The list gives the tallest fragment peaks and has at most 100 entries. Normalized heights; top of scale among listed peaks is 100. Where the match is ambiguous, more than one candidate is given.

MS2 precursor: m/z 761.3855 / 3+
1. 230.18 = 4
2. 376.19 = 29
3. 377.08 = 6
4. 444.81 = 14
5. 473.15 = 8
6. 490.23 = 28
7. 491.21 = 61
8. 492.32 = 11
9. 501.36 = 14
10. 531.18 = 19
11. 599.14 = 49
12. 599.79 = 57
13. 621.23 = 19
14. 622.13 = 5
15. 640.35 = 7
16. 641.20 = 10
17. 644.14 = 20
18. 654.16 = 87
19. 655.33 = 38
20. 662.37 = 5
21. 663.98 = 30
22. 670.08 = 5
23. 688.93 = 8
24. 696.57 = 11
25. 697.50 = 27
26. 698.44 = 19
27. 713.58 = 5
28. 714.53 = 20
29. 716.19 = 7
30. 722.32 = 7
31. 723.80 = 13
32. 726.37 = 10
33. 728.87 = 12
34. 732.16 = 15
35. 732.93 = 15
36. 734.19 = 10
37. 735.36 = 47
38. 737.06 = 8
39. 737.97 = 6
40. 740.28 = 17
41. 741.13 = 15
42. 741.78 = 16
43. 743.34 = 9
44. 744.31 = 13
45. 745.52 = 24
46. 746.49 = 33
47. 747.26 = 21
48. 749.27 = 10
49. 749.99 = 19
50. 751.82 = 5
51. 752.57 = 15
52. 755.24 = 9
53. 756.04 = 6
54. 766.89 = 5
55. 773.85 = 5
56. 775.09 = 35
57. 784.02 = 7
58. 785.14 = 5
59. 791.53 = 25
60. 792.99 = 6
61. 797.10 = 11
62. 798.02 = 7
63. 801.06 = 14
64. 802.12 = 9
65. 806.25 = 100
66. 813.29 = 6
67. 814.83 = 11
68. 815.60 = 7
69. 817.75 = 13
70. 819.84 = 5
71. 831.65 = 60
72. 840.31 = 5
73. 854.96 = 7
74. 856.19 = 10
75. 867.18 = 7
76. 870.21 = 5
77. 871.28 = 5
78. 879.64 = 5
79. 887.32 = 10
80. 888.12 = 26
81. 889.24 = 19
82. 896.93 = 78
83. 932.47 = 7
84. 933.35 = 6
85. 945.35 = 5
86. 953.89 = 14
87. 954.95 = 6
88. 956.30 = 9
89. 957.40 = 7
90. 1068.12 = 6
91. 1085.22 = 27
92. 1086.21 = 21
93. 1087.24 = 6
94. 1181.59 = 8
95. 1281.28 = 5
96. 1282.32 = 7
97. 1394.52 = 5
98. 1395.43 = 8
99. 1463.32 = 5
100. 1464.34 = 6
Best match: LETYYNATEPVISFYDK[+229.1629]
ID confidence: secure
Elemental formula: C104[13C]4H157N20[15N]O33; Monoisotopic mass: 2281.1357 Da; Error: -0.5 ppm; Intensity explained: 35%; Protein match: Adenylate kinase isoenzyme 1 (Ak1, Q9R0Y5); Protein positions: 150-166; Precursor neutral mass: 2281.135 Da
Peak annotations:
y1 376.19
y1 iso1 377.08
y5(2+) 444.81
y2-18 473.15
y2 491.21
y2 iso1 492.32
y6(2+) 501.36
y8(2+) 599.79
b11(2+) 641.20
y3 654.16
y3 iso1 655.33
y9(2+) 663.98
b5 670.08
y10(2+) 714.53
b13-18(2+) 732.16
y11(2+) 749.99
precursor-18(3+) 755.24
y4 801.06
y4 iso1 802.12
b14(2+) 814.83
y5-18 870.21
y5-17 871.28
b15-18(2+) 887.32
y5 or y13(2+) 888.12
b16(2+) 953.89
b8 956.30
b8 iso1 957.40
b9 or y16(2+) 1085.22
b11 1281.28
b12 1394.52

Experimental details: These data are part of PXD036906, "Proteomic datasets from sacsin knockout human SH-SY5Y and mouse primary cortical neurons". Species sampled: Mus musculus. Proteolysis: trypsin. Fragmentation was carried out by CID. Low-resolution MS/MS; allow 0.5 m/z on fragment masses.